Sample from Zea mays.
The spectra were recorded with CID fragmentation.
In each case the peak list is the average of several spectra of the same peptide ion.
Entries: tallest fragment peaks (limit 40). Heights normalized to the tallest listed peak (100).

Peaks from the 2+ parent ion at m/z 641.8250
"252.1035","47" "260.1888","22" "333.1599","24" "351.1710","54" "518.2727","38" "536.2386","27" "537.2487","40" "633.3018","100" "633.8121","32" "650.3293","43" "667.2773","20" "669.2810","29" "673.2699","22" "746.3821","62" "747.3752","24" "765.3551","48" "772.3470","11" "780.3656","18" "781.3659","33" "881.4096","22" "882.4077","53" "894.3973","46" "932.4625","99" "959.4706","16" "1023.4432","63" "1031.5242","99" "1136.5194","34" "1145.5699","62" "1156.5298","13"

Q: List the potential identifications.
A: HNVWLDEELK (prob. 99%)

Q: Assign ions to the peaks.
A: 633.3018 -> y5 | 1031.5242 -> y8 | 932.4625 -> y7 | 1023.4432 -> b8 | 1145.5699 -> y9 | 746.3821 -> y6 | 351.1710 -> b3 | 765.3551 -> b6 | 252.1035 -> b2 | 894.3973 -> b7 | 650.3293 -> b5 | 537.2487 -> b4 | 518.2727 -> y4 | 1136.5194 -> b9 | 333.1599 -> b3-18 | 747.3752 -> y6+i | 260.1888 -> y2

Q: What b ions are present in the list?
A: b2, b3, b4, b5, b6, b7, b8 and b9.

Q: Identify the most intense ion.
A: m/z 633.3018 is y5: the last 5 residues (DEELK), charge 1+.